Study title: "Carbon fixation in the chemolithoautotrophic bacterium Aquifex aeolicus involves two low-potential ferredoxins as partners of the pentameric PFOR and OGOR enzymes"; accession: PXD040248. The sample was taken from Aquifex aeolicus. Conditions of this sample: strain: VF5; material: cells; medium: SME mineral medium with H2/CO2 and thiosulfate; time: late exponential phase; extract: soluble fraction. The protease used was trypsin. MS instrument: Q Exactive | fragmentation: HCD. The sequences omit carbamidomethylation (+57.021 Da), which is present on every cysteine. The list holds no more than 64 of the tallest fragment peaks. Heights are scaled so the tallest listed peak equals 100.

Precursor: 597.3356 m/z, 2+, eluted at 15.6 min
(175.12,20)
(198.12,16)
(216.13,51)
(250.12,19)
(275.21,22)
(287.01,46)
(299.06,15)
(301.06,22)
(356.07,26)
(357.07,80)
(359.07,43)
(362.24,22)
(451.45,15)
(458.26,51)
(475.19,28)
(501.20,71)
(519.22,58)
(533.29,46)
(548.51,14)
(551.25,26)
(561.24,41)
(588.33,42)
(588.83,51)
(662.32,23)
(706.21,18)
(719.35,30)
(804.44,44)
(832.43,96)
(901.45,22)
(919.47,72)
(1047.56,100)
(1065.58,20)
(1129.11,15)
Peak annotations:
- y2, 275.21
- y3, 362.24
- b4, 533.29
- b5, 662.32
- b6, 719.35
- b7, 832.43
- b8, 919.47
- b9, 1047.56
- b8-H2O, 901.45
- a2, 250.12
- a7, 804.44
- precursor-H2O^2, 588.33
- precursor-NH3^2, 588.83
- internal SK-H2O, 198.12
- internal SK, 216.13
Ranked matches: {"NYRVEGISKK": "secure, 99%"}
Matched intensity: 52%; Bonds covered: 6 of 9; Protein: Uncharacterized protein aq_545 (aq_545, O66822); Protein positions: 15-24; Species: Aquifex aeolicus